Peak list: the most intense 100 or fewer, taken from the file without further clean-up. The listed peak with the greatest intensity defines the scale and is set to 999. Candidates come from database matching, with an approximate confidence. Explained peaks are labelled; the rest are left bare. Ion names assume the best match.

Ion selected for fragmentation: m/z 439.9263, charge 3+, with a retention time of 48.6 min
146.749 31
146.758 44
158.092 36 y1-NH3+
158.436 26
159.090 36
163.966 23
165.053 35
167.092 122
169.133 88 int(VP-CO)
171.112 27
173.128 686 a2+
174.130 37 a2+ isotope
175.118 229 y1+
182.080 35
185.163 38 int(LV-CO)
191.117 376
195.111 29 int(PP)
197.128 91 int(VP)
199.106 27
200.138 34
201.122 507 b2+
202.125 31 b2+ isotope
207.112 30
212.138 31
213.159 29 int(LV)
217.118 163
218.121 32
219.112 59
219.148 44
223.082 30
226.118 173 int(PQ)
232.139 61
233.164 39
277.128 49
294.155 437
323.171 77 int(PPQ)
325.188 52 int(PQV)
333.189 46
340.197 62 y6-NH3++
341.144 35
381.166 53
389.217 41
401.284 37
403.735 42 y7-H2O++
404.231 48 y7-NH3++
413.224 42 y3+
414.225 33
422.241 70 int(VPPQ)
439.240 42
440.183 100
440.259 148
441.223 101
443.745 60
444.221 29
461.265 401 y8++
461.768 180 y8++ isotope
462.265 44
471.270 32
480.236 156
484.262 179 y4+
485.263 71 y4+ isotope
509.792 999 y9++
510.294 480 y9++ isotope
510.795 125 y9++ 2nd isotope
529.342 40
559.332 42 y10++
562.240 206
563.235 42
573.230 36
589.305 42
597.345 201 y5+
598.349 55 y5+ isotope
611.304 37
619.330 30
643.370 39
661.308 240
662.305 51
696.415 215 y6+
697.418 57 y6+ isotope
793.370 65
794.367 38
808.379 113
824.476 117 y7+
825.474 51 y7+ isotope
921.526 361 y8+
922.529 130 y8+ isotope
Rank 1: SLVPPQVLATHR
Estimated probability: 0.99
Lower-ranked matches: none found
Mods: none
Theoretical neutral mass: 1316.7565 Da
Explained intensity: 62%
Termini: one end was not made by the enzyme
Order not fixed by the main ion series: S1-L2, T10-H11

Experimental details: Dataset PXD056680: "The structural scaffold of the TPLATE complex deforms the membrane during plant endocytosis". The material is from Arabidopsis thaliana. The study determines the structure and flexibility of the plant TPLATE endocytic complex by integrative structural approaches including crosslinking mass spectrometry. Protein cleavage by trypsin.